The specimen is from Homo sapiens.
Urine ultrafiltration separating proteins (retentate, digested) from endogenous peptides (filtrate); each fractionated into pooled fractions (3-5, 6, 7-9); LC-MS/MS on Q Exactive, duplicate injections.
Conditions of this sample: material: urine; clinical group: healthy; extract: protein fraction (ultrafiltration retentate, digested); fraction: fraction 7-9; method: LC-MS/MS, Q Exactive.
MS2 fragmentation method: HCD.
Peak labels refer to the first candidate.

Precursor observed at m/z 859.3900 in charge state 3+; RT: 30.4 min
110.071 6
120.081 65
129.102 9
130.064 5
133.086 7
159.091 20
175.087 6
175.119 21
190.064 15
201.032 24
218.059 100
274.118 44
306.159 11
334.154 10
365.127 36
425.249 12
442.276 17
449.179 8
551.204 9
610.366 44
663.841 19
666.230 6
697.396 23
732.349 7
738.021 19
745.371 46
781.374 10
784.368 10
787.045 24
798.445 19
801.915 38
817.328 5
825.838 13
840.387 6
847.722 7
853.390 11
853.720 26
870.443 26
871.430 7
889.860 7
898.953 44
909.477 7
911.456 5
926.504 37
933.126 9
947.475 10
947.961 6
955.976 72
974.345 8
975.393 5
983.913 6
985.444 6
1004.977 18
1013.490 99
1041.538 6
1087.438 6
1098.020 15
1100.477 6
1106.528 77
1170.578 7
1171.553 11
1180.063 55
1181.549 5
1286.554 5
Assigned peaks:
- 110.071: imm(H)
- 120.081: imm(F)
- 159.091: imm(W)
- 175.119: y1
- 190.064: a2
- 218.059: b2
- 306.159: int. FW-CO
- 334.154: int. FW
- 365.127: b3
- 425.249: y4-NH3
- 442.276: y4
- 449.179: int. FWD
- 551.204: b4
- 610.366: y6
- 663.841: y12++
- 666.230: b5
- 697.396: y7
- 738.021: y19+++
- 745.371: y13++
- 787.045: y20+++
- 798.445: y8
- 801.915: y14++
- 817.328: b13-NH3++
- 825.838: b13++
- 840.387: y21+++
- 853.390: parent-H2O+++
- 853.720: parent-NH3+++
- 870.443: y15++
- 898.953: y16++
- 909.477: y9-NH3
- 926.504: y9
- 955.976: y17++
- 975.393: b16-NH3++
- 983.913: b16++
- 1004.977: y18-NH3++
- 1013.490: y18++
- 1041.538: y10
- 1087.438: b9
- 1098.020: y19-NH3++
- 1106.528: y19++
- 1170.578: y11
- 1171.553: y20-NH3++
- 1180.063: y20++
Leading candidate: GC(+57.02)FWDNGHLYREDQTSPAPGLR (confidence 90%)
Formula: C112H162N34O35S; Theoretical neutral mass: 2575.1663 Da; Explained intensity: 85%; Source protein: Phosphoinositide-3-kinase-interacting protein 1 (PIK3IP1, Q96FE7); Residues: 24-45; Taxon: Homo sapiens; Precursor neutral mass: 2575.148 Da; Order not shown by the fragments: P17-A18, P19-L21